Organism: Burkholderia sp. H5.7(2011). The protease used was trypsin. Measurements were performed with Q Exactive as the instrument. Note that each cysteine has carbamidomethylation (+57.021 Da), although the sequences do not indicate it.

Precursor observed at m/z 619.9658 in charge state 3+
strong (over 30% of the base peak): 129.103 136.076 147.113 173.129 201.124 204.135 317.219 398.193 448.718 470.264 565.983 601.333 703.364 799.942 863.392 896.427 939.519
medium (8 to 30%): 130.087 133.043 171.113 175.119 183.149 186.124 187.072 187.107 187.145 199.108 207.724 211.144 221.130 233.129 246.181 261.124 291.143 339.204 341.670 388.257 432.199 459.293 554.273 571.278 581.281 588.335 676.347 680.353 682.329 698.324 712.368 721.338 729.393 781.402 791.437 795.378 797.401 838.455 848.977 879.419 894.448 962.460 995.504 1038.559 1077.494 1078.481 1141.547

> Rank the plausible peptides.
TPAFHQVDVCDEAALGK - 0.99

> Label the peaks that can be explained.
mz,ion
129.103,y1-H2O+
863.392,y8+
204.135,y2+
703.364,y7+
147.113,y1+
317.219,y3+
896.427,b8+
448.718,b8++
171.113,a2+
388.257,y4+
133.043,imm(C(cam))
459.293,y5+
588.335,y6+
130.087,y1-NH3+
199.108,b2+
1077.494,y10+
962.460,y9+
341.670,b6++
995.504,b9+
186.124,y2-H2O+
581.281,internal-PAFHQ
554.273,b5+
721.338,y13++
432.199,y8++
187.107,y2-NH3+
781.402,b7+
682.329,b6+
680.353,internal-PAFHQV